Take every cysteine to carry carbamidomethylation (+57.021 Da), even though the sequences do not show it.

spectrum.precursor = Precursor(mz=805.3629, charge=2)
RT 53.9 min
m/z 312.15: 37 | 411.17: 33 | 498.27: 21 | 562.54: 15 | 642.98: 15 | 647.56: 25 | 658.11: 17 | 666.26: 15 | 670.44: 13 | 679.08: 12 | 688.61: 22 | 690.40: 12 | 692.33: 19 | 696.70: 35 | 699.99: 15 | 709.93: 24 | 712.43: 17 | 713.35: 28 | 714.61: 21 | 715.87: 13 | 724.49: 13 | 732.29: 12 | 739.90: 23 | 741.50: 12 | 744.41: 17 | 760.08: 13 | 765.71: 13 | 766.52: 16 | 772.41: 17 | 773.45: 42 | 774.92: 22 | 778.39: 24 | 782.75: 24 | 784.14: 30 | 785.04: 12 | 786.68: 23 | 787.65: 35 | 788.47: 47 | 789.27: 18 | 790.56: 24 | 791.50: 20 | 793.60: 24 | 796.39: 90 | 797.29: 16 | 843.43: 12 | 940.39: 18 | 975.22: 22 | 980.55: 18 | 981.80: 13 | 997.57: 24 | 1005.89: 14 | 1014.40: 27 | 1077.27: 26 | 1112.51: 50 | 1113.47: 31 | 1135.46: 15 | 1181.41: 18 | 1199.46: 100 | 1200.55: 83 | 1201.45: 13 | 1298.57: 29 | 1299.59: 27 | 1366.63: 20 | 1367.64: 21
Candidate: DPVVSN[Deamidated]GNLDM[Oxidation]EFR
Estimated probability: 0.99
Chemical formula: C67H104N18O26S | Monoisotopic mass: 1608.7090 Da | Error: +1.4 ppm | Intensity explained: 37% | Bond coverage: 6 of 13 | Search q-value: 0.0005 | Species: Mus musculus | Measured neutral mass: 1608.711 Da
Peak assignments:
312.15  b3
411.17  b4
498.27  b5
670.44  b7
713.35  y5
796.39  prec-H2O(2+)
940.39  y7
997.57  y8
1112.51  y9
1113.47  y9 13C
1199.46  y10
1200.55  y10 13C
1298.57  y11
1299.59  y11 13C

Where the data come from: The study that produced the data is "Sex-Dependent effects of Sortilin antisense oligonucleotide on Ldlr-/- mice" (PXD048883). The sample was prepared from Mus musculus. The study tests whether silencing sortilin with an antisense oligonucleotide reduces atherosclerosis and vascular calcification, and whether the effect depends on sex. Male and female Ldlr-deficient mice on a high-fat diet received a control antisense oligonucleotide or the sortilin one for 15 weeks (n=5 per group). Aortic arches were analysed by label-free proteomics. Aortic arches bead-homogenized, digested with the iST kit (30 µg protein); label-free nanoLC-MS/MS on C18 (90 min gradient) with an Orbitrap Fusion Lumos, top-speed CID and ion-trap MS/MS. Conditions of this sample: material: aortic arch; genotype: Ldlr knockout; medium: high-fat diet; time: 15 weeks of treatment; treatment: control antisense oligonucleotide (ASO-CT). Digestion: trypsin. The peptide ions were fragmented by CID; the mass spectrometer was Orbitrap Fusion Lumos. Fragment m/z values are accurate only to about 0.5.